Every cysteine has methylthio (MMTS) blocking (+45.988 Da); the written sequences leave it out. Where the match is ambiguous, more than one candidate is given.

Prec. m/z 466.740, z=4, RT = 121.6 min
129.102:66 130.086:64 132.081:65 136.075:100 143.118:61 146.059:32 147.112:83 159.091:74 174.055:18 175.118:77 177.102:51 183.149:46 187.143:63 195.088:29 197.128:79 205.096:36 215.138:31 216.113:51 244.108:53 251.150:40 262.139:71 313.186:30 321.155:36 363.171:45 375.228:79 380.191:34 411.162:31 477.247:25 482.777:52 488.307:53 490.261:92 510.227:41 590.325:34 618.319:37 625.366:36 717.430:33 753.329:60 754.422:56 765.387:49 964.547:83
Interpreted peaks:
  129.10 y1-H2O
  130.09 y1-NH3
  147.11 y1
  159.09 imm(W)
  177.10 a2
  205.10 b2
  262.14 y2
  313.19 y5++
  380.19 IEH internal
  411.16 DTHG internal
  477.25 PIEH internal
  482.78 y8++
  488.31 y4
  590.33 PIEHI internal
  625.37 y5
  964.55 y8
Plausible peptides:
- FGWDTHGVPIEHIIDK | confident, 99%
Monoisotopic mass: 1862.9315 Da
Matched intensity: 39%
Backbone bonds with an ion: 6 of 15
Protein match: Isoleucine--tRNA ligase, cytoplasmic (ILS1, P09436)
Species: Saccharomyces cerevisiae
Measured neutral mass: 1862.931 Da

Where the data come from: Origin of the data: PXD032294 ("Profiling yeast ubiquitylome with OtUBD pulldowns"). Sample: Saccharomyces cerevisiae. The sample: material: whole cell lysate, affinity pulldown eluate; medium: YPD; time: mid-exponential phase. Peptides were generated by digestion with trypsin. Data acquired on Q Exactive.